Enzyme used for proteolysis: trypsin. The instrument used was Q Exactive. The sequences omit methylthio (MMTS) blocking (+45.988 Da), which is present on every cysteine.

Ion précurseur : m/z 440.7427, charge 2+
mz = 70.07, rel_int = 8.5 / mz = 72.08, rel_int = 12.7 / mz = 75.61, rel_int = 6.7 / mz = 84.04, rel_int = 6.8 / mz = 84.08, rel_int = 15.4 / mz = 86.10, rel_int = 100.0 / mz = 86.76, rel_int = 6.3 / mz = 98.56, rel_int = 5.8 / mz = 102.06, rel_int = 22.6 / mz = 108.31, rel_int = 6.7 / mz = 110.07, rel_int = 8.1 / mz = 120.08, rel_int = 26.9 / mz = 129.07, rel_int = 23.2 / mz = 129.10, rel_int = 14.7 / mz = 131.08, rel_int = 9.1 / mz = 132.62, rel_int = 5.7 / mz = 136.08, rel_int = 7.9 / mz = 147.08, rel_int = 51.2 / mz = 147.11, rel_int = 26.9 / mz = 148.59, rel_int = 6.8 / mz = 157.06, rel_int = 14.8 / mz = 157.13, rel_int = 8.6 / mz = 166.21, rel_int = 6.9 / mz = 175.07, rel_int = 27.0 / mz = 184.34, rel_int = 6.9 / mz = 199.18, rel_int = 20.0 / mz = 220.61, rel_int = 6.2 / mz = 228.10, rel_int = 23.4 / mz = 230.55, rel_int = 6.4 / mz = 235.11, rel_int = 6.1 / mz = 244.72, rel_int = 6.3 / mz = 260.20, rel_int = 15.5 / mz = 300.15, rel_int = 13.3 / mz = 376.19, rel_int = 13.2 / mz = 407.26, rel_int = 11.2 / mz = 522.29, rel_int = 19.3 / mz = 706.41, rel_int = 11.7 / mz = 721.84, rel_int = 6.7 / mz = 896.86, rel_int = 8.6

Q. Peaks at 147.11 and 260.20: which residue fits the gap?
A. A gap of 113.09 fits leucine or isoleucine (L/I), residue mass 113.08.

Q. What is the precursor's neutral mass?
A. Result 879.471 Da; calc: (m/z − 1.00728) × 2.

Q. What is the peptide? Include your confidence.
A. SSALDFLK - 0.99

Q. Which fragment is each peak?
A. 84.08 immonium K-NH3 | 86.10 immonium L/I | 120.08 immonium F | 129.10 y1-H2O | 147.08 a2 | 147.11 y1 | 157.06 b2-H2O | 175.07 b2 | 228.10 b3-H2O | 260.20 y2 | 300.15 internal-ALD | 376.19 internal-LDF | 407.26 y3 | 522.29 y4 | 706.41 y6

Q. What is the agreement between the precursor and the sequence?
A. The theoretical m/z is 440.7424, which gives an error of +0.8 ppm.

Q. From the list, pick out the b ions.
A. b2.

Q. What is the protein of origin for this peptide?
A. PDZ and LIM domain protein Zasp-like (LOC103515161, A0A3Q0J5H7), residues 663 to 670.

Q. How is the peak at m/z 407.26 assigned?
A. The signal at m/z 407.26 is annotated y3: the last 3 residues (FLK), charge 1+.